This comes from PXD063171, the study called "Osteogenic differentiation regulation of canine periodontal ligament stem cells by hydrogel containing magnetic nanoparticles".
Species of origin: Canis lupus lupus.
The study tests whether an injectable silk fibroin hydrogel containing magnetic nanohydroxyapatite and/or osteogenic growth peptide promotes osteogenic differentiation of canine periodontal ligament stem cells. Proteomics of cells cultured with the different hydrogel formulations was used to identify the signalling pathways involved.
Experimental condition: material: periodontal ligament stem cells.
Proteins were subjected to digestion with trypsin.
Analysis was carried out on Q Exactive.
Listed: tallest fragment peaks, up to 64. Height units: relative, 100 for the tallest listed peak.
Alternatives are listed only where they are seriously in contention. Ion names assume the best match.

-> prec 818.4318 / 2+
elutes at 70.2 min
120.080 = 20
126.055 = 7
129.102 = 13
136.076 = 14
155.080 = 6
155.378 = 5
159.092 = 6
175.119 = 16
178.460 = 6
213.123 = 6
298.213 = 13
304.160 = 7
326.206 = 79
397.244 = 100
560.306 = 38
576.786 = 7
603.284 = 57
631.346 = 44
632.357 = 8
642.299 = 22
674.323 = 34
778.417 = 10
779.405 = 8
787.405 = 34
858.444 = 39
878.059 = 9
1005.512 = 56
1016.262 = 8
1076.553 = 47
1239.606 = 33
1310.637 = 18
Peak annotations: 397.24 b4 | 326.21 b3 | 603.28 y5 | 1005.51 y9 | 1076.55 y10 | 631.35 b6 | 858.44 y8 | 560.31 b5 | 787.41 y7 | 674.32 y6 | 1239.61 y11 | 120.08 immonium F | 1310.64 y12 | 175.12 y1 | 136.08 immonium Y | 298.21 a3 | 778.42 b7 | 304.16 y2 | 213.12 b2
Putative IDs: {"[Formyl]-ALLAYAFALAGNQER": "strong, 90%"}
Mods: formylation on the N-terminus
Elemental formula: C74H114N20O22
Theoretical neutral mass: 1634.8417 Da
Error: +4.5 ppm
Share of listed intensity explained: 87%
Bond coverage: 11 of 14
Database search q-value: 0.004
Observed mass: 1634.849 Da
Residues whose order the peaks leave open: A1-L2, G11-Q13